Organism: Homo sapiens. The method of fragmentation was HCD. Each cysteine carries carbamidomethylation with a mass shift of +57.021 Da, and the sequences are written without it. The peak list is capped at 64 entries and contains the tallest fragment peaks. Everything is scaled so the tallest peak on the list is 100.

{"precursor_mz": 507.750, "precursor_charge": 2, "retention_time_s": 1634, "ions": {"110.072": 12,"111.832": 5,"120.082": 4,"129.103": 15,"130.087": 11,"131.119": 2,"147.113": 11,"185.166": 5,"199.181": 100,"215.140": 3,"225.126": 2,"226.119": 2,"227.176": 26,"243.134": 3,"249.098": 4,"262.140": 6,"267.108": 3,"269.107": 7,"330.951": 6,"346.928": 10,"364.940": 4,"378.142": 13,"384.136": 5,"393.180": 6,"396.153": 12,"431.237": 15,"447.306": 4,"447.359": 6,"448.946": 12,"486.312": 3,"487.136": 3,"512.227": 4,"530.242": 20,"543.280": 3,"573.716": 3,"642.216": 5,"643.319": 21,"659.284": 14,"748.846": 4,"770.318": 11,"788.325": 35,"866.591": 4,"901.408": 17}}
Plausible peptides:
1. ILEEHMDK (confidence 99%)
Protein: 3-hydroxyisobutyryl-CoA hydrolase, mitochondrial (HIBCH, Q6NVY1)
Organism: Homo sapiens
Precursor neutral mass: 1013.485 Da
Residues the ladder does not order: none
Marked peaks: {"147.11": "y1", "262.14": "y2", "393.18": "y3", "530.24": "y4", "659.28": "y5", "788.33": "y6", "901.41": "y7", "227.18": "b2", "129.10": "y1-18", "130.09": "y1-17", "512.23": "y4-18", "770.32": "y6-18", "199.18": "a2", "215.14": "internal LE-28", "225.13": "internal LE-18", "243.13": "internal LE", "249.10": "internal EH-18", "267.11": "internal EH", "269.11": "internal HM", "378.14": "internal EEH-18", "384.14": "internal HMD", "396.15": "internal EEH", "110.07": "imm. H"}